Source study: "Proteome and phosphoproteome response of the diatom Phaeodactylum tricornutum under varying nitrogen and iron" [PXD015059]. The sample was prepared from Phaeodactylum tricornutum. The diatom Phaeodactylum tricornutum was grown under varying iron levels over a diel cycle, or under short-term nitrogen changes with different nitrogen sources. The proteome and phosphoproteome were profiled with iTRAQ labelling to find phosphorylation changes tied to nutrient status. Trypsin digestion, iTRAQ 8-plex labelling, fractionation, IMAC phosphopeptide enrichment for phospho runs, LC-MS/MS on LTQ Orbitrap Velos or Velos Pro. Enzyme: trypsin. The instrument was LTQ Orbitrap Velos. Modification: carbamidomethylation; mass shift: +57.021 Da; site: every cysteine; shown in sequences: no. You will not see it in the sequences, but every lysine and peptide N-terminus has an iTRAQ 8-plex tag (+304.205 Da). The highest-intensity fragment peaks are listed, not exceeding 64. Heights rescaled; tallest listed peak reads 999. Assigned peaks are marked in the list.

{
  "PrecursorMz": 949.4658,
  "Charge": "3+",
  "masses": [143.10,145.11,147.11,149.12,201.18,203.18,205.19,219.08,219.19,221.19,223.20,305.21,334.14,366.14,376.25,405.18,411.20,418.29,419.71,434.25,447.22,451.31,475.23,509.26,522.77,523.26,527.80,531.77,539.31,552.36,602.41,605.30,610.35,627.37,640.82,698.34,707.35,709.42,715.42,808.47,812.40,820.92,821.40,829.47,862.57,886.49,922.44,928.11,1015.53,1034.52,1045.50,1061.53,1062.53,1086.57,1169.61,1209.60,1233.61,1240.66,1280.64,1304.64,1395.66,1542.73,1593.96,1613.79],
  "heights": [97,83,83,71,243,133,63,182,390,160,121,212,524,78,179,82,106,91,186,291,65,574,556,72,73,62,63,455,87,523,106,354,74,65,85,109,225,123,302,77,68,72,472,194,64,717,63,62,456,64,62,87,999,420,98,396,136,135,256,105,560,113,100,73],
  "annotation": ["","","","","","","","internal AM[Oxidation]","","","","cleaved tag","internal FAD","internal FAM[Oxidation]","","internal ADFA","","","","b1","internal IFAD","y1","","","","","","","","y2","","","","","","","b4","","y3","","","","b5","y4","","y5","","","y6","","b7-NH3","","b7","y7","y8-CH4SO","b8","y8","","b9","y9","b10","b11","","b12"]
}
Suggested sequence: ETGDNQIFADFAM[Oxidation]AEGNYTK
Confidence: near certain
Alternative assignments: n/a
Theoretical neutral mass: 2845.3690 Da
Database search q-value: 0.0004
Protein: Signal recognition particle subunit SRP72 (PHATRDRAFT_48508, B7G7I1)
Taxon: Phaeodactylum tricornutum
Measured neutral mass: 2845.376 Da
Residues whose order the peaks leave open: T2-D4, Q6-I7